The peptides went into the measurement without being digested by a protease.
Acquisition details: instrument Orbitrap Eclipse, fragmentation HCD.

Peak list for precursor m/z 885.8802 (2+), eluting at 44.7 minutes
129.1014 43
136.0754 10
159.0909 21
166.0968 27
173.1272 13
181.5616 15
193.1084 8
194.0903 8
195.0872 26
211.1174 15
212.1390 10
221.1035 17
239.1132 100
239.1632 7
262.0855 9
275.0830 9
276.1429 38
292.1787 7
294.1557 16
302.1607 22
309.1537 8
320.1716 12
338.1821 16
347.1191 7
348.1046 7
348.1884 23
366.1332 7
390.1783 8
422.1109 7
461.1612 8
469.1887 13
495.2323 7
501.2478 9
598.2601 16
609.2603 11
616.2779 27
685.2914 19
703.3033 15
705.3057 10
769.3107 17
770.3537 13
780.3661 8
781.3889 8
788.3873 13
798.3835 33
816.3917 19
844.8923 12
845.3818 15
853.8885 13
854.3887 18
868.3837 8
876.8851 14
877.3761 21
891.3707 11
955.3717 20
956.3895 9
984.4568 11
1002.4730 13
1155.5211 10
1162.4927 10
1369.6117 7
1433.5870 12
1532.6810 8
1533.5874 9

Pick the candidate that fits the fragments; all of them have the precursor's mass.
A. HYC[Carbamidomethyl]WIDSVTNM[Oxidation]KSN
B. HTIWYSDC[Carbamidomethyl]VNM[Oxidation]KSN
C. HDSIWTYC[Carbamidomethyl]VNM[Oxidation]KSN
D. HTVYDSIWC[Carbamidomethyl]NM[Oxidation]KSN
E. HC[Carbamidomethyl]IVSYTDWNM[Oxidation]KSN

Answer D: HTVYDSIWC[Carbamidomethyl]NM[Oxidation]KSN.

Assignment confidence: 0.99
Fragment ions: 348.1884 [y3], 495.2323 [y4], 609.2603 [y5], 769.3107 [y6], 955.3717 [y7], 1433.5870 [y11], 1532.6810 [y12], 239.1132 [b2], 338.1821 [b3], 501.2478 [b4], 616.2779 [b5], 703.3033 [b6], 816.3917 [b7], 1002.4730 [b8], 1162.4927 [b9], 705.3057 [y6-CH4SO], 469.1887 [y7-H2O^2+], 221.1035 [b2-H2O], 320.1716 [b3-H2O], 598.2601 [b5-H2O], 685.2914 [b6-H2O], 798.3835 [b7-H2O], 984.4568 [b8-H2O], 211.1174 [a2], 853.8885 [p-CH4SO^2+], 876.8851 [p-H2O^2+], 877.3761 [p-NH3^2+], 262.0855 [int(NM[Oxidation])], 275.0830 [int(C[Carbamidomethyl]N)], 347.1191 [int(WC[Carbamidomethyl])], 366.1332 [int(YDS)], 461.1612 [int(WC[Carbamidomethyl]N)], 136.0754 [imm. Y], 159.0909 [imm. W], 854.3887 [p-CH4SO^2+ iso1]